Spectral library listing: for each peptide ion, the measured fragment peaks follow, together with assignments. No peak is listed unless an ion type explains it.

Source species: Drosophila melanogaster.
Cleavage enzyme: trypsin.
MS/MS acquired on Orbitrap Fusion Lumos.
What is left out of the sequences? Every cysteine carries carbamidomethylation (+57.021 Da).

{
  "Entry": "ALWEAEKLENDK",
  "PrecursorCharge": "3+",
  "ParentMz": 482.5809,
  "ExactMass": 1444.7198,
  "peaks": [[129.101, 110, "y1-H2O"], [147.112, 92, "y1"], [157.132, 427, "a2"], [185.127, 83, "b2"], [505.232, 123, "y4"], [538.266, 247, "y9(2+)"], [618.311, 106, "y5"], [746.400, 121, "y6"], [946.477, 991, "y8"], [1057.513, 500, "y9-H2O"], [1075.522, 182, "y9"], [1244.580, 518, "y10-NH3"], [1261.603, 1000, "y10"]]
}
Certainty: 0.99

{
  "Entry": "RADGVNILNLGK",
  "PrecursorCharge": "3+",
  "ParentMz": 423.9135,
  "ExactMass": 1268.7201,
  "peaks": [[129.101, 80, "y1-H2O"], [186.123, 72, "y2-H2O"], [200.138, 144, "internal-NI-CO"], [204.133, 239, "y2"], [228.133, 139, "internal-NI"], [317.216, 173, "y3"], [343.175, 150, "b3"], [400.194, 968, "b4"], [431.261, 471, "y4"], [499.262, 476, "b5"], [544.345, 668, "y5"], [613.305, 1000, "b6"], [657.437, 165, "y6"]]
}
Certainty: 0.99